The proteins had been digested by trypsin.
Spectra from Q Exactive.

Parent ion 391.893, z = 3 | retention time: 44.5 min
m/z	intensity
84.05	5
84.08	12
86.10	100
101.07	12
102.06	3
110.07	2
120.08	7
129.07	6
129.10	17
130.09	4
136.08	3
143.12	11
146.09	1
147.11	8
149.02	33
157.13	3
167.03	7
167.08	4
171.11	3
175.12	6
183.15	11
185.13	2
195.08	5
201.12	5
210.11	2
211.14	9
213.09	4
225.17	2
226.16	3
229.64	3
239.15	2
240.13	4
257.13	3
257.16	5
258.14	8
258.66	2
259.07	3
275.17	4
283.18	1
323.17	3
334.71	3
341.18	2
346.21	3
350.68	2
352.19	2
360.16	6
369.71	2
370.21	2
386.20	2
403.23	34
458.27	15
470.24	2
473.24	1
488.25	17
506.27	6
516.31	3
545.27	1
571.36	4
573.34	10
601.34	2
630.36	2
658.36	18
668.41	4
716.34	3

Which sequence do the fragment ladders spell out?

The precursor's neutral mass is 1172.657 Da, given m/z 391.893 and charge 3+.

The y series is read from the C-terminus and starts from water plus a proton (19.018):
y1 147.11: +128.09 = K
y2 275.17: +128.06 = Q
y3 346.21: +71.04 = A
y4 403.23: +57.02 = G
y5 516.31: +113.08 = L/I
y6 573.34: +57.03 = G
Interval from the last y ion to the full peptide (MH+): 600.32 = a stretch that the mass alone does not identify

b-ion series, N-terminus onward, starting at 1.007 (a proton):
b2 226.16: +225.15 = a gap that may be K + P (this step gives no order)
b3 341.18: +115.02 = D
b4 488.25: +147.07 = F
b5 601.34: +113.09 = L/I
b6 658.36: +57.02 = G

These singly charged ions give only part of the sequence: [225.15]DFLGLGAQK. Mass does not tell L from I, so L stands for either.

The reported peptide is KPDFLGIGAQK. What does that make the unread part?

Gap 225.15 -> KP (225.148)
Calculated mass 1172.655 Da; observed 1172.657 Da.

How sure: 99%
Interpreted peaks: {"84.05": "Q-NH3 immonium", "84.08": "K-NH3 immonium", "86.10": "L/I immonium", "101.07": "Q immonium", "120.08": "F immonium", "129.07": "internal GA", "129.10": "y1-H2O+", "130.09": "y1-NH3+", "143.12": "internal LG-CO", "147.11": "y1+", "171.11": "internal LG", "213.09": "internal PD", "226.16": "b2+", "257.13": "internal GAQ", "257.16": "y2-H2O+", "258.14": "y2-NH3+", "258.66": "y5++", "275.17": "y2+", "323.17": "b3-H2O+", "341.18": "b3+", "346.21": "y3+", "360.16": "internal PDF", "370.21": "internal IGAQ", "386.20": "y4-NH3+", "403.23": "y4+", "470.24": "b4-H2O+", "473.24": "internal PDFL", "488.25": "b4+", "516.31": "y5+", "573.34": "y6+", "601.34": "b5+", "630.36": "a6+", "658.36": "b6+"}